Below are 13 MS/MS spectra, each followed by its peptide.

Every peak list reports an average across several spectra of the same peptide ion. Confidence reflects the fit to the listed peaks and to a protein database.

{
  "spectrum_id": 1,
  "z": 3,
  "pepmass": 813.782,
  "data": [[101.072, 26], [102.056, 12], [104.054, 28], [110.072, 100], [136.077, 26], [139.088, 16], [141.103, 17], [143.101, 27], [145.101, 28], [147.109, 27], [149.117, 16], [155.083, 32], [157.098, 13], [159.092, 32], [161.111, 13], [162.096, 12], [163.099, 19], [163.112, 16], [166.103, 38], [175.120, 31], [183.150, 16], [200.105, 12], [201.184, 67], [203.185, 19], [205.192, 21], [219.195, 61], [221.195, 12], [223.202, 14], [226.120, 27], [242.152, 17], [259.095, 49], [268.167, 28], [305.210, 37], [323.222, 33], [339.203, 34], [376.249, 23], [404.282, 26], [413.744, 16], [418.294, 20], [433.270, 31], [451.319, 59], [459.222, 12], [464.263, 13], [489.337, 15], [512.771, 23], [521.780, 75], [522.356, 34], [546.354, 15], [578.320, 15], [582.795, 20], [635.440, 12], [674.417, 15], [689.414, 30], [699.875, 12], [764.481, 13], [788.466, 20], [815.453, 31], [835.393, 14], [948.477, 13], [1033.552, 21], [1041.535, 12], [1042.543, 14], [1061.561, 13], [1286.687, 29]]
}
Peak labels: 451.319 is y1 +K(+304.21); 522.356 is y2 +A; 635.440 is y3 +I; 764.481 is y4 +E; 433.270 is b1 +(+304.21)-Q; 546.354 is b2 +L; 674.417 is b3 +Q; 788.466 is b4 +N; 1033.552 is b6 +MN; 101.072 is immonium Q; 102.056 is immonium E; 104.054 is immonium M; 305.210 is tag ion
What it could be:
  (+304.21)-QLQNMNMAQLQAEIAK(+304.21) | 0.99
Share of listed intensity explained: 20%

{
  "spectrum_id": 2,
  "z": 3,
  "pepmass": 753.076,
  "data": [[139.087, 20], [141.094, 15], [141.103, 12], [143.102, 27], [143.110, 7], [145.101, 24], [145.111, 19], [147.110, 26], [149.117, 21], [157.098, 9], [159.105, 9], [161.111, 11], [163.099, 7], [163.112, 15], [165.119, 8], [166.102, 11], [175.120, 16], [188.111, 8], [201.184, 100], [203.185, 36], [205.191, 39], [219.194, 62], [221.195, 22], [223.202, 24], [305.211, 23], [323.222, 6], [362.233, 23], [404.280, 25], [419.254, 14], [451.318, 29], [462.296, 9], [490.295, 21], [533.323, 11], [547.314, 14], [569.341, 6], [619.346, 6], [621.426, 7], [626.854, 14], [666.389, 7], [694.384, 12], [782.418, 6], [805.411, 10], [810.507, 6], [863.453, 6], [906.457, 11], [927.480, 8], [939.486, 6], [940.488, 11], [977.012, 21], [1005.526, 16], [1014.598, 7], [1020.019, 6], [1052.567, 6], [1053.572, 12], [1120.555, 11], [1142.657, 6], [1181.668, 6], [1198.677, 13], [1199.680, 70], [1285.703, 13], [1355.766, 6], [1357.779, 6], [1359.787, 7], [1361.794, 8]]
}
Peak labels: 175.120 is y1 +R; 490.295 is y4 +LTT; 619.346 is y5 +E; 805.411 is y7 +GE; 906.457 is y8 +T; 1005.526 is y9 +V; 1120.555 is y10 +D; 927.480 is y14²⁺; 404.280 is b1 +(+304.21)-V; 533.323 is b2 +E; 569.341 is b5²⁺ +GK(+304.21)D; 626.854 is b6²⁺ +D; 305.211 is tag ion
What it could be:
  (+304.21)-VEGK(+304.21)DDVTGEELTTR | 0.90
Share of listed intensity explained: 17%

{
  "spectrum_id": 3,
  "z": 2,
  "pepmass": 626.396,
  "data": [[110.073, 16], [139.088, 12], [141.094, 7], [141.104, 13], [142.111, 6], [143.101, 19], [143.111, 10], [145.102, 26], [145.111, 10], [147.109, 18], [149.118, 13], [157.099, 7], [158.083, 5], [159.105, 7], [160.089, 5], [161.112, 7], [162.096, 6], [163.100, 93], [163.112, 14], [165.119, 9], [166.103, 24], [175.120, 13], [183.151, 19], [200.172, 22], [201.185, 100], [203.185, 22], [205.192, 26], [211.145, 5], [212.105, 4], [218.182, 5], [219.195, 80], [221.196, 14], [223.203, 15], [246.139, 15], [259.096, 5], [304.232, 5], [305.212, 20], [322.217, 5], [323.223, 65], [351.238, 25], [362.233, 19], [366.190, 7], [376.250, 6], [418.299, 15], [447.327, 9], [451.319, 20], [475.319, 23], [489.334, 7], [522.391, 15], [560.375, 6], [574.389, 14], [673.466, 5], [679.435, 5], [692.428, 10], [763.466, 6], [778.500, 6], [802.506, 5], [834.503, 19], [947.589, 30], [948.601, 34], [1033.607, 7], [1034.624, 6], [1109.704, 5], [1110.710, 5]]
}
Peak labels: 175.120 is y1 +R; 692.428 is y6; 763.466 is y7 +A; 834.503 is y8 +A; 418.299 is b1 +(+304.21)-L; 489.334 is b2 +A; 560.375 is b3 +A; 366.190 is y3-NH3; 110.073 is immonium H; 305.212 is tag ion
What it could be:
  (+304.21)-LAAPVLHAR | 0.90
Share of listed intensity explained: 11%

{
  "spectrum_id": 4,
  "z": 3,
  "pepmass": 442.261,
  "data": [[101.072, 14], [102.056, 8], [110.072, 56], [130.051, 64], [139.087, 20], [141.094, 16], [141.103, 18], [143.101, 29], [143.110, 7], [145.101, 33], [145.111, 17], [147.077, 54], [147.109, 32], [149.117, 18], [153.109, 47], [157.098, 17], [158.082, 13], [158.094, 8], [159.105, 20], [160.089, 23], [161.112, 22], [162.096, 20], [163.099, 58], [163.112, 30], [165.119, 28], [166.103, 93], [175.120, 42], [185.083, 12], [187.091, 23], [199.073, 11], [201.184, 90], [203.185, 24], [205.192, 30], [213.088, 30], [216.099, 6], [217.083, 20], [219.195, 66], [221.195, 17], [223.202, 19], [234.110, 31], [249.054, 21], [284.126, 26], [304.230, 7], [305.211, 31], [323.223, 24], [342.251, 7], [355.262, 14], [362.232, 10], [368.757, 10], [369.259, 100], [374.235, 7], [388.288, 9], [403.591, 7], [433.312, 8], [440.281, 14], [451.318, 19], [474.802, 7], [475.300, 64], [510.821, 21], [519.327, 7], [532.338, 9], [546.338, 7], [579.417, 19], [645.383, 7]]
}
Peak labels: 147.077 is y1 +Q; 234.110 is y2 +S; 369.259 is b1²⁺ +(+304.21)-K(+304.21); 475.300 is b3²⁺ +PD; 510.821 is b4²⁺ +A; 546.338 is b5²⁺ +A; 130.051 is y1-NH3; 216.099 is y2-H2O; 217.083 is y2-NH3; 284.126 is int PDA; 101.072 is immonium Q; 305.211 is tag ion
What it could be:
  (+304.21)-K(+304.21)PDAASQ | 0.99
Share of listed intensity explained: 27%

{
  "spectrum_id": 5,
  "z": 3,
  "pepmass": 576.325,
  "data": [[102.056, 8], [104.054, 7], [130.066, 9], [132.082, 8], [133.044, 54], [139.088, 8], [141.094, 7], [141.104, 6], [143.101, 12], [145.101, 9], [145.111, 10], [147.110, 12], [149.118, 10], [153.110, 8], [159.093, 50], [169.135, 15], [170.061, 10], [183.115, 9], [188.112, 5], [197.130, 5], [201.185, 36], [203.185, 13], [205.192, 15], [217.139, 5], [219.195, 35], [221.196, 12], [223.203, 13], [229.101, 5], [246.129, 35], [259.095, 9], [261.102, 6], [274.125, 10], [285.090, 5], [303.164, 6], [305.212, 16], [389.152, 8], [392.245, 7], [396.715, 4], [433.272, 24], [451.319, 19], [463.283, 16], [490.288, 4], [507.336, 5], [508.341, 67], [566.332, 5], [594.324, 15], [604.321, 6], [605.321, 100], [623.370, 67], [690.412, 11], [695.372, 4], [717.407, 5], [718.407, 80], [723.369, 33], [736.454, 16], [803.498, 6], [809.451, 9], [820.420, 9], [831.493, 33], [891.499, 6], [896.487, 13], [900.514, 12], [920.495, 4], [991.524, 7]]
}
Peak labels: 451.319 is y1 +K(+304.21); 508.341 is y2 +G; 623.370 is y3 +D; 736.454 is y4 +L; 896.487 is y5 +C(+57.02); 433.272 is b1 +(+304.21)-Q; 605.321 is b3 +GD; 718.407 is b4 +L; 831.493 is b5 +I; 991.524 is b6 +C(+57.02); 690.412 is a4; 803.498 is a5; 389.152 is int C(+57.02)LD; 133.044 is immonium C(cam); 305.212 is tag ion
What it could be:
  (+304.21)-QGDLIC(+57.02)LDGK(+304.21) | 0.99
Share of listed intensity explained: 48%

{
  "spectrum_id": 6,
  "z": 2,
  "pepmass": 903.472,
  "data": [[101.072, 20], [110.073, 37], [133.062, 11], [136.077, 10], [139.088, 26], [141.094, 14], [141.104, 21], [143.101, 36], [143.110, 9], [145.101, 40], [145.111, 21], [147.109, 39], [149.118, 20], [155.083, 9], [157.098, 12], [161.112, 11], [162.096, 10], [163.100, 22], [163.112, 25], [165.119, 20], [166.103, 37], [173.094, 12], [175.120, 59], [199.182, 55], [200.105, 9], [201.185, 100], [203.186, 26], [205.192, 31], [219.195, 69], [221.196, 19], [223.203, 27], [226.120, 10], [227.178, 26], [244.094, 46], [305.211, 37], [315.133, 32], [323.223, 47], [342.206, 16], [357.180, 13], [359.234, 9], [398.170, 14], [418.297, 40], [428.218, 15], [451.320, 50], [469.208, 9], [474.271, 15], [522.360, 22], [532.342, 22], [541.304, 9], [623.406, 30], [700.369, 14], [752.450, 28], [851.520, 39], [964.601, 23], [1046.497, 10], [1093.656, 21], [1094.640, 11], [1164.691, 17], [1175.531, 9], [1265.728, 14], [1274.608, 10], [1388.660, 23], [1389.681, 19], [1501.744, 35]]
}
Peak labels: 175.120 is y1 +R; 474.271 is y4 +ALD; 700.369 is y6 +PE; 1046.497 is y9 +TNM; 1175.531 is y10 +E; 1274.608 is y11 +V; 1388.660 is y12 +N; 418.297 is b1 +(+304.21)-L; 532.342 is b2 +N; 305.211 is tag ion; 1389.681 is y12 iso1
What it could be:
  (+304.21)-LNVETNMPEALDR | 0.90
Share of listed intensity explained: 16%

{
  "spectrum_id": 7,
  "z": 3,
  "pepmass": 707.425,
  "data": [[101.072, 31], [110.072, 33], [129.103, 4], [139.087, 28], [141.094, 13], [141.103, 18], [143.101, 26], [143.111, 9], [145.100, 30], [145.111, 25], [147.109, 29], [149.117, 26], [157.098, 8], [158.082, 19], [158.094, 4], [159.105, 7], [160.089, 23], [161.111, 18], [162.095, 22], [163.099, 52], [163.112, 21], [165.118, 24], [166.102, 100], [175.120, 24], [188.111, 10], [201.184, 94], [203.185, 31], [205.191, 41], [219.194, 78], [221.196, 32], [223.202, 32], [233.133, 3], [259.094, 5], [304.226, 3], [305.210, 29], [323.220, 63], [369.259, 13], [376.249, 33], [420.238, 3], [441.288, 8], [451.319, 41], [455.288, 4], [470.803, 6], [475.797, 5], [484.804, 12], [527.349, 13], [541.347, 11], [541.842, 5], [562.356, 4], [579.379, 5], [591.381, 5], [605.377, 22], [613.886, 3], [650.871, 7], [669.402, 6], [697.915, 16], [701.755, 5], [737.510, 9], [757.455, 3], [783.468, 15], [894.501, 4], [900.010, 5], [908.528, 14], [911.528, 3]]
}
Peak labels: 451.319 is y1 +K(+304.21); 579.379 is y2 +Q; 783.468 is y4 +GF; 911.528 is y5 +Q; 737.510 is b1 +(+304.21)-K(+304.21); 369.259 is b1²⁺; 441.288 is b3²⁺ +GS; 484.804 is b4²⁺ +S; 541.347 is b5²⁺ +L; 605.377 is b6²⁺ +Q; 669.402 is b7²⁺ +Q; 697.915 is b8²⁺ +G; 562.356 is y2-NH3; 894.501 is y5-NH3; 475.797 is b4-H2O²⁺; 701.755 is parent-NH3³⁺; 101.072 is immonium Q; 305.210 is tag ion; 541.842 is b5²⁺ iso1
What it could be:
  (+304.21)-K(+304.21)GSSLQQGFQK(+304.21) | 0.90
Share of listed intensity explained: 19%

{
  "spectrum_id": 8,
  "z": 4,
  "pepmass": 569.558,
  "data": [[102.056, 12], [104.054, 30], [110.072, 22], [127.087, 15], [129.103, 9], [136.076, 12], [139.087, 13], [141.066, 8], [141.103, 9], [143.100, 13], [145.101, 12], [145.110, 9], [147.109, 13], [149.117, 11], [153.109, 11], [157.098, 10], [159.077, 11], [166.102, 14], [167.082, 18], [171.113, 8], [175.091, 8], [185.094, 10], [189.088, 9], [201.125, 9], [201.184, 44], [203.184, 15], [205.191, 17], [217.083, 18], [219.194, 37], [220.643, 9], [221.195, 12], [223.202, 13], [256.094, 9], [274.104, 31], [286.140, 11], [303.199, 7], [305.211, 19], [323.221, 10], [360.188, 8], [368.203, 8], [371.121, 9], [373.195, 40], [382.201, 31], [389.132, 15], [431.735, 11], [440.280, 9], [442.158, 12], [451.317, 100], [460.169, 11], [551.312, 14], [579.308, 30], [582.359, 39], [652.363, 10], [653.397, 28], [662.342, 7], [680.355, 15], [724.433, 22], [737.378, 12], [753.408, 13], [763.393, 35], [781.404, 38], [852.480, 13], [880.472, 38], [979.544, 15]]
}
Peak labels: 451.317 is y1 +K(+304.21); 582.359 is y2 +M; 653.397 is y3 +A; 724.433 is y4 +A; 579.308 is b2 +(+304.21)-Q(-17.03)Y; 680.355 is b3 +T; 781.404 is b4 +T; 880.472 is b5 +V; 979.544 is b6 +V; 662.342 is b3-H2O; 763.393 is b4-H2O; 551.312 is a2; 652.363 is a3; 753.408 is a4; 852.480 is a5; 256.094 is int DTG-H2O; 274.104 is int DTG; 286.140 is int VAD; 389.132 is int DTGD; 104.054 is immonium M; 136.076 is immonium Y; 305.211 is tag ion
What it could be:
  (+304.21)-Q(-17.03)YTTVVADTGDIAAMK(+304.21) | 0.99
Share of listed intensity explained: 48%

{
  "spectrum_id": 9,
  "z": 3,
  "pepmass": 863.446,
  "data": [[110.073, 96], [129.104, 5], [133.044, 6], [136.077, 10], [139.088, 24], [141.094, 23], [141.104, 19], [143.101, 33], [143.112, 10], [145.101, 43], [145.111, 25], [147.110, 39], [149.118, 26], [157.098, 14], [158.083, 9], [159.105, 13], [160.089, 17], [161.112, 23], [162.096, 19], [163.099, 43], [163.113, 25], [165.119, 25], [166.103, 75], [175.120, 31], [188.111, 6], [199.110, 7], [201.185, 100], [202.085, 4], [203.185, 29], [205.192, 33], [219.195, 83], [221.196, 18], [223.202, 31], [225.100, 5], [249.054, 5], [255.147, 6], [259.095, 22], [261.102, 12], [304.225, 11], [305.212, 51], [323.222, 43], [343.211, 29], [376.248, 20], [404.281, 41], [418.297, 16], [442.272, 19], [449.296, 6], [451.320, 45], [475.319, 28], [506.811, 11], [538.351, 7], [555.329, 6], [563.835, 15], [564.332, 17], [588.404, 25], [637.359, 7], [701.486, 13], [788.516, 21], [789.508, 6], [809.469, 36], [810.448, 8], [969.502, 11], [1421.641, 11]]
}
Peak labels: 451.320 is y1 +K(+304.21); 538.351 is y2 +S; 809.469 is y5 +PSS; 969.502 is y6 +C(+57.02); 404.281 is b1 +(+304.21)-V; 475.319 is b2 +A; 588.404 is b3 +L; 701.486 is b4 +L; 788.516 is b5 +S; 506.811 is b7²⁺ +HS; 563.835 is b8²⁺ +N; 637.359 is b9²⁺ +F; 110.073 is immonium H; 133.044 is immonium C(cam); 305.212 is tag ion; 564.332 is b8²⁺ iso1; 789.508 is b5 iso1
What it could be:
  (+304.21)-VALLSHSNFGSSDC(+57.02)PSSSK(+304.21) | 0.99
Share of listed intensity explained: 29%

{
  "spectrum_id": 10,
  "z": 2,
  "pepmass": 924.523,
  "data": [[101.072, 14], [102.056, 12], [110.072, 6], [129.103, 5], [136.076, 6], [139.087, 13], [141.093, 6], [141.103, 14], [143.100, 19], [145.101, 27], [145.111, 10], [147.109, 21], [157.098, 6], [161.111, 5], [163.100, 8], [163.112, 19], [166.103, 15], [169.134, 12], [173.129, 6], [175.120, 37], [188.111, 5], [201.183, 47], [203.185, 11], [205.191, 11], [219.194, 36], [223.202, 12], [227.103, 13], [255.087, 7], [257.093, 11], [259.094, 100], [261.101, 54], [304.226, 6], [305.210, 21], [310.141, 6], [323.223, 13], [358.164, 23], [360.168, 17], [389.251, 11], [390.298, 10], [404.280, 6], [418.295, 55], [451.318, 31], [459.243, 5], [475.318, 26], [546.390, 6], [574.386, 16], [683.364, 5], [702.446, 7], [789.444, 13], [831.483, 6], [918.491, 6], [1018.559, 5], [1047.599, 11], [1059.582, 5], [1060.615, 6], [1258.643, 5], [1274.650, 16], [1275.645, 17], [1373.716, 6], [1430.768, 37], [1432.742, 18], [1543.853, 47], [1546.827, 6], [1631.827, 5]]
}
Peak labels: 175.120 is y1 +R; 389.251 is y3 +TL; 789.444 is y7; 918.491 is y8 +E; 1274.650 is y11 +QEV; 1373.716 is y12 +V; 1430.768 is y13 +G; 418.295 is b1 +(+304.21)-L; 475.318 is b2 +G; 574.386 is b3 +V; 702.446 is b4 +Q; 831.483 is b5 +E; 1059.582 is b7 +VE; 390.298 is a1; 546.390 is a3; 358.164 is int EVE; 101.072 is immonium Q; 102.056 is immonium E; 305.210 is tag ion; 1275.645 is y11 iso1
What it could be:
  (+304.21)-LGVQEVEASIETLR | 0.99
Share of listed intensity explained: 33%

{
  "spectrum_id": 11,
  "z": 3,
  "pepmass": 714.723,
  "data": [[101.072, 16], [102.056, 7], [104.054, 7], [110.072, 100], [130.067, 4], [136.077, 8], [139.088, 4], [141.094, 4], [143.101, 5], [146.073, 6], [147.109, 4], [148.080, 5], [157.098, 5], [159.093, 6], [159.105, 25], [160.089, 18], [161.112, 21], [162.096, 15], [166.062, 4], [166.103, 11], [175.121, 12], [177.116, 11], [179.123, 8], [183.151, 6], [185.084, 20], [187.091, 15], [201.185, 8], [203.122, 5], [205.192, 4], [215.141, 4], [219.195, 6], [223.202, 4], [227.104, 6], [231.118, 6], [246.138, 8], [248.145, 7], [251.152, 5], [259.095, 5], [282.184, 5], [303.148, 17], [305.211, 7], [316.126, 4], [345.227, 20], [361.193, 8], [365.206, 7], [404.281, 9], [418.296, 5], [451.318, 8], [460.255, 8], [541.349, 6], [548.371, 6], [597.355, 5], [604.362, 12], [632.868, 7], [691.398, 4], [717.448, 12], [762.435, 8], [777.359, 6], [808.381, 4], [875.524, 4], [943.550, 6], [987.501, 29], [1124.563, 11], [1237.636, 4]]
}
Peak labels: 303.148 is y2 +HF; 404.281 is b1 +(+304.21)-V; 604.362 is b3 +AE; 717.448 is b4 +I; 943.550 is b6 +PE; 597.355 is b8²⁺ +LH; 632.868 is b9²⁺ +A; 148.080 is y1-H2O; 102.056 is immonium E; 110.072 is immonium H; 305.211 is tag ion
What it could be:
  (+304.21)-VAEIPELHAVSEFIHF | 0.90
Share of listed intensity explained: 29%

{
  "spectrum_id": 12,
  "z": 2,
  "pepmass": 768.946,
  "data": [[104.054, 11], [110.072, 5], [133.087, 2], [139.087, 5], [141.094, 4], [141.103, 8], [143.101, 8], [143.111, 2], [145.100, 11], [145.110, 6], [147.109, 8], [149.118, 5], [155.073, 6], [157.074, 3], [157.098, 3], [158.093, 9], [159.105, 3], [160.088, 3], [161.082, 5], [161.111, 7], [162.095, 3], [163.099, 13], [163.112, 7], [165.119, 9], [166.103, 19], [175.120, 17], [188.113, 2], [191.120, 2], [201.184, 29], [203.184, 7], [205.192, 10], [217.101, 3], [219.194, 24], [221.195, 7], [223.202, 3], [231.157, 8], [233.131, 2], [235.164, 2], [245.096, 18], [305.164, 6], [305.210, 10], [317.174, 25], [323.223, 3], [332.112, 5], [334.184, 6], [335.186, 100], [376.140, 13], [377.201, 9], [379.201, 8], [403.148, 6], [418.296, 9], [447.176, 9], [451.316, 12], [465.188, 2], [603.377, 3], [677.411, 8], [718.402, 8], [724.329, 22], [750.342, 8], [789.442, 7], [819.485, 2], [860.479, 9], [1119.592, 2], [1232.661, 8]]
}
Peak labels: 451.316 is y1 +K(+304.21); 677.411 is y3 +PE; 819.485 is y5 +AA; 1119.592 is y8 +GQD; 418.296 is b1 +(+304.21)-L; 603.377 is b3 +GQ; 718.402 is b4 +D; 789.442 is b5 +A; 860.479 is b6 +A; 305.210 is tag ion
What it could be:
  (+304.21)-LGQDAAPEK(+304.21) | 0.90
Share of listed intensity explained: 12%

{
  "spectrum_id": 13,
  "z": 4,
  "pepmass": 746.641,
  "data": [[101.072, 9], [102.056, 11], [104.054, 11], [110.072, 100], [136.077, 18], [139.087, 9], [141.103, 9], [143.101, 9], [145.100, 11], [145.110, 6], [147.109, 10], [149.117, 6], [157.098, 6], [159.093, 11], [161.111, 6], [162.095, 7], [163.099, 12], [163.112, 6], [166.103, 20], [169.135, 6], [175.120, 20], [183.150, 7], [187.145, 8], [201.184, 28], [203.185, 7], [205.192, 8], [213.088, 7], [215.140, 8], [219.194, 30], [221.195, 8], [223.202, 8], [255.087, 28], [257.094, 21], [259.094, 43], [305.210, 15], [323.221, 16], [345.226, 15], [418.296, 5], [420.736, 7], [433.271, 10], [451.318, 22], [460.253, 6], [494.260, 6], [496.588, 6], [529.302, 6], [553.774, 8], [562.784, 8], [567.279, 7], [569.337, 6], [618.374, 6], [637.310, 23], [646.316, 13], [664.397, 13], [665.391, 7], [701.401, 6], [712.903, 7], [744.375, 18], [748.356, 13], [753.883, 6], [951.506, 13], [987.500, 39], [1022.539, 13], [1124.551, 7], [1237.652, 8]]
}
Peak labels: 175.120 is y1 +R; 166.103 is y4³⁺ +AHL; 664.397 is y6 +PA; 951.506 is y9 +GTE; 1022.539 is y10 +A; 529.302 is b2 +(+304.21)-SH; 567.279 is b7²⁺; 646.316 is b9²⁺ +GT; 637.310 is b9-H2O²⁺; 744.375 is b11-H2O²⁺; 102.056 is immonium E; 110.072 is immonium H; 305.210 is tag ion; 665.391 is y6 iso1
What it could be:
  (+304.21)-SHINFDDGTITIETIAGTEPAAHLR | 0.90
Share of listed intensity explained: 33%

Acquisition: The sample originates from Escherichia coli. Fragmentation by HCD.